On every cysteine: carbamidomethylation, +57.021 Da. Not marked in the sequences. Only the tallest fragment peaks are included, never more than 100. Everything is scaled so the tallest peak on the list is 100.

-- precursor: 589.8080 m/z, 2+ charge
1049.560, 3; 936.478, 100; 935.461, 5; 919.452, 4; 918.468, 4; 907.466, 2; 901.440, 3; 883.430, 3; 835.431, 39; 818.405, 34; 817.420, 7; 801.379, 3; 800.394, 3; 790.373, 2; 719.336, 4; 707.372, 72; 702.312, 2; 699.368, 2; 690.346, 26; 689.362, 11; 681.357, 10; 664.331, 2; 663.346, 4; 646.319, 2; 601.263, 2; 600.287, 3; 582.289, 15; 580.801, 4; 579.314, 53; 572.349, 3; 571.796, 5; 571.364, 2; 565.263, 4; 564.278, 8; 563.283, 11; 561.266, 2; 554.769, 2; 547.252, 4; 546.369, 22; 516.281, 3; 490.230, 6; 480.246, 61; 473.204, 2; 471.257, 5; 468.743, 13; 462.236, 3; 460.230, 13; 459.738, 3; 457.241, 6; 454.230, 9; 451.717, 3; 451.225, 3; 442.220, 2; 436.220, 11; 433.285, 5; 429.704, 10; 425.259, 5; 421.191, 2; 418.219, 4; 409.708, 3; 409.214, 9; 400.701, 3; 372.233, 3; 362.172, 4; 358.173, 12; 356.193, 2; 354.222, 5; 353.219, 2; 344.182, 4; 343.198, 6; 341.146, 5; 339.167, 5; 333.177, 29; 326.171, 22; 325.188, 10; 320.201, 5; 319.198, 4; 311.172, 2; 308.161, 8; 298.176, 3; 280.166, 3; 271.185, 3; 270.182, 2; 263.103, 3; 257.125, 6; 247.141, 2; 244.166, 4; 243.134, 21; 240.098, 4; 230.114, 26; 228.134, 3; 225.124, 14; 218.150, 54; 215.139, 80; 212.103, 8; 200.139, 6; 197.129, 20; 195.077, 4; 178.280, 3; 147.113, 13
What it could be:
  ELTQQVFDAK (very high, 99%)
PTMs: none; Calculated monoisotopic mass: 1177.5979 Da; Precursor mass error: +3.0 ppm; Explained intensity: 78%; Peptide ends: one end was not made by the enzyme
Labelled peaks: {"y8": 936.478, "a2": 215.139, "y6": 707.372, "y4": 480.246, "y2": 218.150, "y5": 579.314, "y7": 835.431, "y7-17": 818.405, "y3": 333.177, "y6-17": 690.346, "int. TQ": 230.114, "b3-18": 326.171, "b2": 243.134, "b5-18": 582.289, "b2-18": 225.124, "y8-17^2+": 460.230, "y8^2+": 468.743, "y1": 147.113, "int. TQQ": 358.173, "y6-18": 689.362, "int. LTQ-18": 325.188, "b6-18": 681.357, "b4-18": 454.230, "y7-18^2+": 409.214, "int. TQ-18": 212.103, "y7-18": 817.420, "int. QQ": 257.125, "int. TQQV": 457.241, "int. LTQ": 343.198, "y2-18": 200.139, "int. QVFD": 490.230, "int. LTQQ": 471.257, "y7^2+": 418.219, "b3": 344.182, "y8-17": 919.452, "precursor-18^2+": 580.801, "int. VFD": 362.172, "y8-18": 918.468, "y8-18^2+": 459.738, "y7-17^2+": 409.708, "int. FD": 263.103, "y9": 1049.560, "y9-18^2+": 516.281, "int. QV": 228.134, "y4-18": 462.236, "b6": 699.368, "int. QQV": 356.193}

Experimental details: Species in the dataset: Homo sapiens and Mus musculus. Experimental condition: genotype: JMJD5 wild type. Protease: trypsin. Fragment spectra were generated by HCD and measured on Orbitrap Fusion Lumos.